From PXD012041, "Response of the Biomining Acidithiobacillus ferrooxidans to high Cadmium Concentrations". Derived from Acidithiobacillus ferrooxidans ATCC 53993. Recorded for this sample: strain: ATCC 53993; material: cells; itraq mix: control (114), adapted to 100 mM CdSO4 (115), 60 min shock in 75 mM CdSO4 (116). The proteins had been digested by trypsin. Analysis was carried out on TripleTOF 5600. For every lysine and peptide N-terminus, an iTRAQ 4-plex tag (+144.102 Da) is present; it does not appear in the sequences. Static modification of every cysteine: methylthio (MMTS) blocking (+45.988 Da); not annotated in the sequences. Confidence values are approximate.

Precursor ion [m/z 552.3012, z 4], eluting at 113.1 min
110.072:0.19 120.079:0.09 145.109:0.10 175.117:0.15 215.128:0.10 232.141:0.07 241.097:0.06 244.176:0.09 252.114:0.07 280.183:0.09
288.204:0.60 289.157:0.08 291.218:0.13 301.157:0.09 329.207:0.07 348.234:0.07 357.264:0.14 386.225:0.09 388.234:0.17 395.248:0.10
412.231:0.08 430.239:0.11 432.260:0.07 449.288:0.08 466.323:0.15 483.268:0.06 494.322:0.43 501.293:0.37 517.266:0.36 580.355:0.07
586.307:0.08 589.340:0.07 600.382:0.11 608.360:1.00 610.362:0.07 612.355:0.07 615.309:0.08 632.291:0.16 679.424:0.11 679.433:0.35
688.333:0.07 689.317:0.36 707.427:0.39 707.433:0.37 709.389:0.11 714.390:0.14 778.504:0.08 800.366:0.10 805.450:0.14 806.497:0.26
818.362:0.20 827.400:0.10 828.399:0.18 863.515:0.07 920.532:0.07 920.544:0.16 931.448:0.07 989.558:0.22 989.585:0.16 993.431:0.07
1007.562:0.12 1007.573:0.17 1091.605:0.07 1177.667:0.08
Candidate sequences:
  VLHNVVGGSIGVLEGNGGDLR, probability 99%
Monoisotopic mass: 2205.1988 Da | Error: -10.4 ppm | Share of listed intensity explained: 54% | Cleavages seen: 14 of 20 | From protein: Probable inorganic carbon transporter subunit DabA (dabA, B5ERS0) | Protein's organism: Acidithiobacillus ferrooxidans | Neutral mass: 2205.176 Da | Residues the ladder does not order: I10-G11, V12-E14, G15-N16, G17-D19
Assignments: b4 608.360, y2 288.204, b3 494.322, b5 707.433, y5 517.266, a5 679.433, b6 806.497, b9-H2O 989.558, imm H 110.072, b9 1007.573, b8 920.544, a3 466.323, y1 175.117, b2 357.264, b20-H2O^2 1007.562, cleaved tag 145.109, y8-NH3 800.366, b6-NH3^2 395.248, b1 244.176, a6 778.504, b11 1177.667, b11^2 589.340, b7^2 432.260, b7 863.515, y7 688.333